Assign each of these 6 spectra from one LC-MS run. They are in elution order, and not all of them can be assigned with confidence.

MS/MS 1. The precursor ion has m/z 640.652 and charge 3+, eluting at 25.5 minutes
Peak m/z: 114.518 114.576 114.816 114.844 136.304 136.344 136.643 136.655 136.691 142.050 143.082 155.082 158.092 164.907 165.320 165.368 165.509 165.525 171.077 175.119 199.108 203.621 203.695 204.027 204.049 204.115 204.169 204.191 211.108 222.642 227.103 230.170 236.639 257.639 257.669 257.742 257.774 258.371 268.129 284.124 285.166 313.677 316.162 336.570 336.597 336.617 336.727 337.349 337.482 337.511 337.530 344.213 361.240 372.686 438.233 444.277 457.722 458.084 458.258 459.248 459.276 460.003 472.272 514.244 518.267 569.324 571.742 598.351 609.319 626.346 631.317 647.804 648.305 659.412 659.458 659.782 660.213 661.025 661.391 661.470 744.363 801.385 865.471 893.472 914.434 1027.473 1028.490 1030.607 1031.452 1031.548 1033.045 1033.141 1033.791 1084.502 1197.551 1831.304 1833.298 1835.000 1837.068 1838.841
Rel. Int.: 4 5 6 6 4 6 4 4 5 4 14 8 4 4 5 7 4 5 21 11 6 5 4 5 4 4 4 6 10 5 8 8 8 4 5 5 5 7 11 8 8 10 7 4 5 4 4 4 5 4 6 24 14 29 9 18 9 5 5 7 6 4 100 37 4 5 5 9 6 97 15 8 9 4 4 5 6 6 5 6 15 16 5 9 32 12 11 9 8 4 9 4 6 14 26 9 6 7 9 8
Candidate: [+229.1629]-NQPGPP[+15.9949]GP[+15.9949]P[+15.9949]GP[+15.9949]P[+15.9949]GSAGAR
Match probability: 0.90
Could also be: none
Monoisotopic mass: 1918.9336 Da | Species: Mus musculus | Order not fixed by the main ion series: G13-A17
Interpreted peaks:
- 175.119: y1
- 518.267: y6
- 631.317: y7
- 316.162: y7++
- 744.363: y8
- 372.686: y8++
- 801.385: y9
- 914.434: y10
- 457.722: y10++
- 1027.473: y11
- 514.244: y11++
- 1084.502: y12
- 1197.551: y13
- 647.804: y14++
- 344.213: b1
- 472.272: b2
- 569.324: b3
- 626.346: b4
- 893.472: b7
- 158.092: y1-NH3
- 285.166: y3-H2O
- 609.319: b4-NH3
- 444.277: a2
- 598.351: a4
- 865.471: a7
- 143.082: int. P[+15.9949]G-CO
- 155.082: int. PG
- 171.077: int. P[+15.9949]G
- 199.108: int. P[+15.9949]P[+15.9949]-CO
- 211.108: int. PP[+15.9949]
- 227.103: int. P[+15.9949]P[+15.9949]
- 268.129: int. GPP[+15.9949]
- 284.124: int. P[+15.9949]GP[+15.9949]
- 230.170: whole tag
- 648.305: y14++ 13C

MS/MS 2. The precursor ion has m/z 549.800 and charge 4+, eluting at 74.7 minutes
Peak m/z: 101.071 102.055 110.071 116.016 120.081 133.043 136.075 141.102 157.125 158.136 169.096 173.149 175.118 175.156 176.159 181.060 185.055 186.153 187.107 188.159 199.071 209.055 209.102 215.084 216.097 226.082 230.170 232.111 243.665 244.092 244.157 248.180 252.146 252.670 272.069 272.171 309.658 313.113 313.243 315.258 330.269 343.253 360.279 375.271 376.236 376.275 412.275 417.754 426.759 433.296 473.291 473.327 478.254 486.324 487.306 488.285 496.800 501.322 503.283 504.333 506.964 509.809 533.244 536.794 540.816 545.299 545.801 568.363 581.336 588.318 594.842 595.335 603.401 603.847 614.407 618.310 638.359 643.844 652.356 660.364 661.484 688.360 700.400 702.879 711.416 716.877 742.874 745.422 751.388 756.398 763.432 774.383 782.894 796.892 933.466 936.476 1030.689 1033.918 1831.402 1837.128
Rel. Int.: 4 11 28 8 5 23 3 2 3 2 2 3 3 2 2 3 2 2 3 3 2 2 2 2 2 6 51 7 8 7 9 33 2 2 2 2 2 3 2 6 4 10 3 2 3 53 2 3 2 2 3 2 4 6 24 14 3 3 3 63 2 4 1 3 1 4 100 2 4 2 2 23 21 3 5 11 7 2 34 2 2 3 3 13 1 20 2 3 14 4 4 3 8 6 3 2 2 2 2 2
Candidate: [+229.1629]-LC[+57.0215]DK[+229.1629]DVNEC[+57.0215]VQK[+229.1629] isolated at M+1
Match probability: 0.99
Could also be: none
Monoisotopic mass: 2194.1695 Da | Species: Mus musculus | Order not fixed by the main ion series: none
Interpreted peaks:
- 376.275: y1
- 504.333: y2
- 252.670: y2++
- 603.401: y3
- 763.432: y4
- 343.253: b1
- 503.283: b2
- 618.310: b3
- 488.285: b4++
- 545.801: b5++
- 595.335: b6++
- 652.356: b7++
- 716.877: b8++
- 796.892: b9++
- 486.324: y2-H2O
- 487.306: y2-NH3
- 244.157: y2-NH3++
- 745.422: y4-H2O
- 536.794: b5-H2O++
- 643.844: b7-NH3++
- 315.258: a1
- 216.097: int. NE-CO
- 226.082: int. NE-H2O
- 244.092: int. NE
- 473.291: int. DK[+229.1629]
- 588.318: int. DK[+229.1629]D
- 101.071: immonium Q
- 102.055: immonium E
- 133.043: immonium C(cam)
- 230.170: whole tag

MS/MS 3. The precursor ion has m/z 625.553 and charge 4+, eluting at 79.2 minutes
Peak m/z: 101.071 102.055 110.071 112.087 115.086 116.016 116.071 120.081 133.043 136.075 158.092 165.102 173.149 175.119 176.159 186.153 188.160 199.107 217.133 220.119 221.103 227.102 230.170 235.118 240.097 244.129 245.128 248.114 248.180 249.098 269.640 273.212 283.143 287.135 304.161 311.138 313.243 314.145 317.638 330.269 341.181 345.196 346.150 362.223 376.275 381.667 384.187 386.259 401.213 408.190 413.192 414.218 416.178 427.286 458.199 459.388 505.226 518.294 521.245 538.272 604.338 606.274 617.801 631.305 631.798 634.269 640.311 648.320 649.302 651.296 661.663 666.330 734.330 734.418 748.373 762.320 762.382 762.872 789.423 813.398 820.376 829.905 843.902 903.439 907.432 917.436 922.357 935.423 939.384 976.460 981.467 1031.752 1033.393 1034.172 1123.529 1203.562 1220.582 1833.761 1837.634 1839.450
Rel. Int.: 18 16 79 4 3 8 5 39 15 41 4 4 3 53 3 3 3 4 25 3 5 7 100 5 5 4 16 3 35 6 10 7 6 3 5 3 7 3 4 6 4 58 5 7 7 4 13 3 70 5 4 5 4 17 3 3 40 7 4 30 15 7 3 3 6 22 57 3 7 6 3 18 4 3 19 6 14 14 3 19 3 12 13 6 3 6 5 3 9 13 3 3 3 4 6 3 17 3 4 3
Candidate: [+229.1629]-N[+0.9840]C[+57.0215]EQC[+57.0215]K[+229.1629]PFYFQHPER
Match probability: 0.99
Could also be: none
Monoisotopic mass: 2498.1877 Da | Species: Mus musculus | Order not fixed by the main ion series: none
Interpreted peaks:
- 175.119: y1
- 304.161: y2
- 401.213: y3
- 538.272: y4
- 269.640: y4++
- 666.330: y5
- 813.398: y6
- 976.460: y7
- 1123.529: y8
- 1220.582: y9
- 789.423: y10++
- 345.196: b1
- 505.226: b2
- 634.269: b3
- 762.320: b4
- 922.357: b5
- 640.311: b6++
- 843.902: b9++
- 917.436: b10++
- 981.467: b11++
- 158.092: y1-NH3
- 287.135: y2-NH3
- 384.187: y3-NH3
- 521.245: y4-NH3
- 648.320: y5-H2O
- 649.302: y5-NH3
- 1203.562: y9-NH3
- 631.305: b6-H2O++
- 631.798: b6-NH3++
- 606.274: a3
- 734.330: a4
- 199.107: int. PE-CO
- 217.133: int. PF-CO
- 227.102: int. PE
- 235.118: int. HP
- 245.128: int. PF
- 283.143: int. FY-CO
- 311.138: int. FY
- 408.190: int. PFY
- 413.192: int. FQH
- 518.294: int. C[+57.0215]K[+229.1629]
- 820.376: int. PFYFQH
- 101.071: immonium Q
- 102.055: immonium E
- 110.071: immonium H
- 112.087: immonium R-NH3
- 120.081: immonium F
- 133.043: immonium C(cam)
- 136.075: immonium Y
- 230.170: whole tag

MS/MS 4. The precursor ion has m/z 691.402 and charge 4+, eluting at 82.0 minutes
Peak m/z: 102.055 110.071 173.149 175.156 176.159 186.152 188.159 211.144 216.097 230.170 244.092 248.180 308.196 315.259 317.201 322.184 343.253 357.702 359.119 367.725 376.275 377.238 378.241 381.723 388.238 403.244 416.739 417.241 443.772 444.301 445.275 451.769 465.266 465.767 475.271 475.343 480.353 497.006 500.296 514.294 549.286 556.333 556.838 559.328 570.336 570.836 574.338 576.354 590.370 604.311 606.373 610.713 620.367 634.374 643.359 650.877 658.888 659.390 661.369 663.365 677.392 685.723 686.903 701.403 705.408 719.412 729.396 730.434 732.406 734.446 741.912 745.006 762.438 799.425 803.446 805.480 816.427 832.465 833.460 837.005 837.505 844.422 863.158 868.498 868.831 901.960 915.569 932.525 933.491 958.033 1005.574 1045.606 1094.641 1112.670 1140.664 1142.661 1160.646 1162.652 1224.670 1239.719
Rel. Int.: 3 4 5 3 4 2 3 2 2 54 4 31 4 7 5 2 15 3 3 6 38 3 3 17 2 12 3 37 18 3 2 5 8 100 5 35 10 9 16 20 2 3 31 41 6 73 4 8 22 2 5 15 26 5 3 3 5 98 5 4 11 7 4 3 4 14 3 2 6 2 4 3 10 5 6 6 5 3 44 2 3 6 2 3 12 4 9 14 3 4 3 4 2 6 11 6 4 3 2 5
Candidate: [+229.1629]-SASVSAAEPEDK[+229.1629]GDIIK[+229.1629]K[+229.1629] isolated at M+1
Match probability: 0.80
Could also be: none
Interpreted peaks:
- 376.275: y1
- 480.353: y4++
- 745.006: y7++
- 497.006: y7+++
- 915.569: y10++
- 610.713: y10+++
- 1094.641: y14++
- 317.201: b1
- 388.238: b2
- 475.271: b3
- 574.338: b4
- 661.369: b5
- 732.406: b6
- 803.446: b7
- 901.960: b14++
- 556.333: b4-H2O
- 643.359: b5-H2O
- 686.903: precursor-NH3++++
- 102.055: immonium E
- 230.170: whole tag

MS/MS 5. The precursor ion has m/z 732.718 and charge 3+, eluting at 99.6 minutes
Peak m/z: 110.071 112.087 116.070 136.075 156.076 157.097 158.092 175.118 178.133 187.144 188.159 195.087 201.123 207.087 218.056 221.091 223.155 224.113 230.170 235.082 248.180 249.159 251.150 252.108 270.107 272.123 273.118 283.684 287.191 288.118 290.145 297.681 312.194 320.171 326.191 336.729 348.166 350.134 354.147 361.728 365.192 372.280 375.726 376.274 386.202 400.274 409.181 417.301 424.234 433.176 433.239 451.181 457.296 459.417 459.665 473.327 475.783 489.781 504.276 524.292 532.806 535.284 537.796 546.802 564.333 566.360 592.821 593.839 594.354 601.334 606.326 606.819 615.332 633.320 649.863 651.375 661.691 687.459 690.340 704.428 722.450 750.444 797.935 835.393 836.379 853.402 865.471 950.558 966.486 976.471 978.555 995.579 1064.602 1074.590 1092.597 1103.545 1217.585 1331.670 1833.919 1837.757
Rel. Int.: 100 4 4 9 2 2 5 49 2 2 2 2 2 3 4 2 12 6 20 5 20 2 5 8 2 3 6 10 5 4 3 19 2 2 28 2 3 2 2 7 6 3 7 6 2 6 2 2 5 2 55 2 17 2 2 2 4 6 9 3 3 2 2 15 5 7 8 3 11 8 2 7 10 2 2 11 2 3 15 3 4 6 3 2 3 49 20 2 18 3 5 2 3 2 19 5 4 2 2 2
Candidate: [+229.1629]-GLGHGVDLNHIYGETLDR isolated at M+1
Match probability: 0.99
Could also be: none
Monoisotopic mass: 2194.1334 Da | Species: Mus musculus | Order not fixed by the main ion series: T15-L16
Interpreted peaks:
- 175.118: y1
- 290.145: y2
- 504.276: y4
- 633.320: y5
- 690.340: y6
- 853.402: y7
- 966.486: y8
- 1103.545: y9
- 1217.585: y10
- 287.191: b1
- 400.274: b2
- 457.296: b3
- 594.354: b4
- 297.681: b4++
- 651.375: b5
- 326.191: b5++
- 750.444: b6
- 375.726: b6++
- 865.471: b7
- 433.239: b7++
- 978.555: b8
- 489.781: b8++
- 1092.597: b9
- 546.802: b9++
- 615.332: b10++
- 158.092: y1-NH3
- 273.118: y2-NH3
- 386.202: y3-NH3
- 835.393: y7-H2O
- 836.379: y7-NH3
- 424.234: b7-H2O++
- 1074.590: b9-H2O
- 537.796: b9-H2O++
- 606.326: b10-H2O++
- 606.819: b10-NH3++
- 372.280: a2
- 566.360: a4
- 722.450: a6
- 950.558: a8
- 1064.602: a9
- 157.097: int. GV
- 195.087: int. GH
- 221.091: int. YG
- 223.155: int. HI-CO
- 224.113: int. NH-CO
- 251.150: int. HI
- 252.108: int. NH
- 270.107: int. GET-H2O
- 272.123: int. GVD
- 288.118: int. GET
- 350.134: int. YGE
- 365.192: int. LNH
- 409.181: int. HGVD
- 451.181: int. YGET
- 110.071: immonium H
- 112.087: immonium R-NH3
- 136.075: immonium Y
- 230.170: whole tag

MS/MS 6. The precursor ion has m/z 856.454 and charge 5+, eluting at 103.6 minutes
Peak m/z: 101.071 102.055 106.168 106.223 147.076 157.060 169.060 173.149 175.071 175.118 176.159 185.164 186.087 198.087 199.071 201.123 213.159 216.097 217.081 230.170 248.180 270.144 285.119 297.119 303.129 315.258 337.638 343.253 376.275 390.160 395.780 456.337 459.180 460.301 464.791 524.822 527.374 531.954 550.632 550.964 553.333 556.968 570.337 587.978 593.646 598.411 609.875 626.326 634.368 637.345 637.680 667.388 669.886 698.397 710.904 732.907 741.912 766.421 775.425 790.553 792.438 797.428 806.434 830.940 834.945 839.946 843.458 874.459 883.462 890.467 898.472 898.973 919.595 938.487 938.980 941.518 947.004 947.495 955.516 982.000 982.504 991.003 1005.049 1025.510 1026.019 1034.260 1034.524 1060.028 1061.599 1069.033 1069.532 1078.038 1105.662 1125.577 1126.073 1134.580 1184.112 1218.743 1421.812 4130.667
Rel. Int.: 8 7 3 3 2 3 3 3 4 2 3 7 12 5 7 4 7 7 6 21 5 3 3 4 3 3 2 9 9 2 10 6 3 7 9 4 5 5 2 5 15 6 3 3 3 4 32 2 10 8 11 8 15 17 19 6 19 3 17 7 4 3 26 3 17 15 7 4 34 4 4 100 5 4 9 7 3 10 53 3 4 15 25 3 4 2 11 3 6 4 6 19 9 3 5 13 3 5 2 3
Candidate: [+229.1629]-LIAASSRPNQAGSEGQLVLSSSQSEESDLGEEGK[+229.1629]K[+229.1629] isolated at M+2
Match probability: 0.99
Could also be: none
Monoisotopic mass: 4275.2439 Da | Species: Mus musculus | Order not fixed by the main ion series: S5-R7, P8-N9, G33-K34
Interpreted peaks:
- 376.275: y1
- 790.553: y3
- 395.780: y3++
- 919.595: y4
- 460.301: y4++
- 524.822: y5++
- 1105.662: y6
- 553.333: y6++
- 1218.743: y7
- 609.875: y7++
- 667.388: y8++
- 710.904: y9++
- 775.425: y10++
- 839.946: y11++
- 883.462: y12++
- 947.495: y13++
- 991.003: y14++
- 1034.524: y15++
- 1078.038: y16++
- 1134.580: y17++
- 1184.112: y18++
- 343.253: b1
- 456.337: b2
- 527.374: b3
- 598.411: b4
- 464.791: b7++
- 570.337: b9++
- 634.368: b10++
- 669.886: b11++
- 698.397: b12++
- 741.912: b13++
- 806.434: b14++
- 834.945: b15++
- 898.973: b16++
- 955.516: b17++
- 1005.049: b18++
- 1061.599: b19++
- 766.421: y10-H2O++
- 830.940: y11-H2O++
- 874.459: y12-H2O++
- 938.487: y13-H2O++
- 938.980: y13-NH3++
- 982.000: y14-H2O++
- 1025.510: y15-H2O++
- 1026.019: y15-NH3++
- 1069.033: y16-H2O++
- 1069.532: y16-NH3++
- 1125.577: y17-H2O++
- 1126.073: y17-NH3++
- 732.907: b13-H2O++
- 797.428: b14-H2O++
- 890.467: b16-NH3++
- 947.004: b17-NH3++
- 315.258: a1
- 147.076: int. SS-CO
- 157.060: int. SS-H2O
- 175.071: int. SS
- 185.164: int. LV-CO
- 186.087: int. GQ
- 198.087: int. SQ-H2O
- 199.071: int. SE-H2O
- 201.123: int. LS
- 213.159: int. LV
- 216.097: int. SQ
- 217.081: int. SE
- 285.119: int. SSQ-H2O
- 303.129: int. SSQ
- 390.160: int. SSSQ
- 101.071: immonium Q
- 102.055: immonium E
- 230.170: whole tag
- 982.504: y14-H2O++ 13C

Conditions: The sample was taken from Mus musculus. The sample: material: primary lung fibroblasts; tmt channels: control, hypoosmotic, hyperosmotic, low temperature, high temperature (duplicates) mixed in one run. Proteins were digested with trypsin. The instrument was Q Exactive, and the fragmentation method was HCD.